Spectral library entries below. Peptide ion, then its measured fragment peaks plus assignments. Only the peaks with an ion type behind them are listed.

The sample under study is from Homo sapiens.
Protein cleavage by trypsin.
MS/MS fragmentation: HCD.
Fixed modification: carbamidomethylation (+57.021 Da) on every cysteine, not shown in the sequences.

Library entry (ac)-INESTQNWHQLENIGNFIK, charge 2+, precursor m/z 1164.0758
120.080 4 imm F
128.106 9 a1
129.102 5 y1-H2O
147.113 8 y1
252.134 10 b2-H2O
260.196 12 y2
270.143 12 b2
319.138 4 internal GNF
381.178 4 b3-H2O
399.187 15 b3
407.264 13 y3
468.212 4 b4-H2O
486.222 5 b4
521.305 7 y4
569.256 10 b5-H2O
578.330 32 y5
691.411 10 y6
697.317 7 b11++
715.321 4 b6
805.453 14 y7
818.869 4 b13++
829.360 10 b7
870.942 6 y14++
875.411 5 b14++
921.463 7 y15++
934.499 13 y8
952.417 4 b16-NH3++
964.978 13 y16++
1015.443 9 b8
1025.974 7 b17-NH3++
1029.516 7 y17++
1034.477 10 b17++
1047.580 17 y9
1086.516 5 y18++
1152.505 13 b9
1155.069 50 precursor-H2O++
1155.564 100 precursor-NH3++
1157.619 4 y10-H2O
1158.628 6 y10-NH3
1175.640 21 y10
1280.563 13 b10
1312.698 37 y11
1393.645 10 b11
1498.787 14 y12
1522.680 12 b12
1612.829 14 y13
1636.730 12 b13
1732.786 5 b14-NH3
1740.864 5 y14
1749.804 14 b14
1806.813 5 b15
1841.938 5 y15
1903.823 4 b16-NH3
1920.882 6 b16
Assignment confidence: 0.99

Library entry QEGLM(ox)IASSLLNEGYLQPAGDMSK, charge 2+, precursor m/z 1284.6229
234.145 4 y2
261.126 2 internal LM(ox)
315.130 4 b3
318.147 3 internal GLM(ox)
341.146 6 internal PAGD
365.185 7 y3
411.186 11 b4-NH3
428.213 4 b4
472.187 3 internal PAGDM
480.210 3 y4
537.234 11 y5
557.238 3 b5-H2O
558.223 29 b5-NH3
575.249 5 b5
608.269 4 y6
660.337 2 a6
670.319 3 b6-H2O
671.308 12 b6-NH3
687.312 7 y7-H2O
688.326 5 b6
705.323 100 y7
741.359 2 b7-H2O
742.344 13 b7-NH3
759.372 3 b7
815.373 4 y8-H2O
816.356 16 y8-NH3
828.400 2 b8-H2O
829.375 5 b8-NH3
833.382 7 y8
946.465 11 y9
1028.509 3 b10-H2O
1109.525 4 y10
1166.547 15 y11
1275.621 8 precursor-H2O++
1295.591 6 y12
1385.669 5 b13-NH3
1409.638 13 y13
1522.721 11 y14
1635.800 5 y15
1722.829 7 y16
1792.850 3 y17-NH3
1809.870 12 y17
1846.904 3 b17-NH3
1880.908 12 y18
Assignment confidence: 0.99

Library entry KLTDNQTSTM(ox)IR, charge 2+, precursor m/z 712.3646
175.119 35 y1
214.191 10 a2
224.176 19 b2-H2O
225.159 11 b2-NH3
242.186 35 b2
288.203 13 y2
325.224 7 b3-H2O
343.233 16 b3
371.241 9 y3-CH4SO
440.253 7 b4-H2O
458.261 29 b4
472.290 9 y4-CH4SO
536.289 7 y4
555.279 10 b5-NH3
559.321 20 y5-CH4SO
623.318 26 y5
648.319 100 y11++
660.367 36 y6-CH4SO
680.364 93 precursor-CH4SO++
703.357 10 precursor-H2O++
703.854 13 precursor-NH3++
724.366 45 y6
788.426 22 y7-CH4SO
Assignment confidence: 0.99